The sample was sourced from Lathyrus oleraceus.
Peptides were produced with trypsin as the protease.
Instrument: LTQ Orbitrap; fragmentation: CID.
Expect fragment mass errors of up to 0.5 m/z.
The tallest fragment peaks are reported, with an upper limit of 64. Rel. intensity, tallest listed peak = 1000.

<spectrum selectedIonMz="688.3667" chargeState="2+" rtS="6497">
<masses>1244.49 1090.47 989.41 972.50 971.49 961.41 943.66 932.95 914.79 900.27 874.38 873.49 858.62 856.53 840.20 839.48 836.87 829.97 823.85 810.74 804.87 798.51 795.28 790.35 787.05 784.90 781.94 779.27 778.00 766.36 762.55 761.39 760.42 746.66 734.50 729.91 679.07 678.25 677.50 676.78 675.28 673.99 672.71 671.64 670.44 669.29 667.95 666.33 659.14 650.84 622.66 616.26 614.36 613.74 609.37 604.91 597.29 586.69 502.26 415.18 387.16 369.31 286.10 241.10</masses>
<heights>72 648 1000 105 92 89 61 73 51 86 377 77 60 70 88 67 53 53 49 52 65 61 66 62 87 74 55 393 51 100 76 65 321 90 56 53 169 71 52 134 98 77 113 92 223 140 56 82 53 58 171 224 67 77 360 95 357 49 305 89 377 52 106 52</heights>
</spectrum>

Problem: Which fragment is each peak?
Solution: 415.18 y3 +PWL, 502.26 y4 +S, 616.26 y5 +N, 779.27 y6 +Y, 989.41 y8 +PI, 1090.47 y9 +T, 286.10 b3 +SVV, 387.16 b4 +T, 597.29 b6 +PI, 760.42 b7 +Y, 874.38 b8 +N, 961.41 b9 +S, 1244.49 b11 +PW, 971.49 y8-H2O, 972.50 y8-NH3, 856.53 b8-H2O, 679.07 precursor-H2O++

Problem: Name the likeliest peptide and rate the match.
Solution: SVVTPIYNSPWL (0.99)